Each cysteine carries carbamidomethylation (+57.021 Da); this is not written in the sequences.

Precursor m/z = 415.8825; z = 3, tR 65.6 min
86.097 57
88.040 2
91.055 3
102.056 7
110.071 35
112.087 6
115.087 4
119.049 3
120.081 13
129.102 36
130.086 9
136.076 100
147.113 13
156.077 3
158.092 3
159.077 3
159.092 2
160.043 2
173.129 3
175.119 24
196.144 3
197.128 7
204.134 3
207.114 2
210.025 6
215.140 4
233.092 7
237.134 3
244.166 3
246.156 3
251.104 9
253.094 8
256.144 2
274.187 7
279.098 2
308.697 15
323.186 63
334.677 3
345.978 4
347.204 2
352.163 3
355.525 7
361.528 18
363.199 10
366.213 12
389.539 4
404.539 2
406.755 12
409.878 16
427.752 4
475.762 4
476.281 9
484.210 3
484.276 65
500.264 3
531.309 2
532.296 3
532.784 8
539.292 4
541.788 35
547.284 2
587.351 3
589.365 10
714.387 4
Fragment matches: 136.076 (imm. Y), 484.276 (y8²⁺), 323.186 (y8³⁺), 86.097 (imm. L/I), 110.071 (imm. H), 541.788 (y9²⁺), 175.119 (y1), 361.528 (y9³⁺), 409.878 (precursor-H2O³⁺), 308.697 (y5²⁺), 366.213 (y6²⁺), 251.104 (a2), 253.094 (DH internal), 532.784 (y9-H2O²⁺), 197.128 (LT-H2O internal), 112.087 (imm. R-NH3), 714.387 (y6-NH3), 215.140 (LT internal), 475.762 (y8-NH3²⁺), 246.156 (y2), 237.134 (HV internal), 352.163 (DHV internal), 158.092 (y1-NH3), 347.204 (y3), 279.098 (b2), 88.040 (imm. D)
Best match: YDHVDRLTAR
Confidence: very strong
Mods: none
Molecular formula: C53H84N18O17
Monoisotopic mass: 1244.6262 Da
Precursor error: -0.4 ppm
Backbone bonds with an ion: 7 of 9
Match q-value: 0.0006
Protein: Casein kinase II subunit alpha (CkIIalpha, P08181)
Protein positions: 305-314
Protein's organism: Drosophila melanogaster
Neutral mass: 1244.626 Da
Stretches of unproven order: H3-V4, R6-L7

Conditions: The sample comes from Drosophila melanogaster. Sample conditions: material: whole larvae lysate; extract: anti-Myc immunoprecipitation. Peptides were generated by digestion with trypsin. The mass spectrometer used for acquisition was Q Exactive.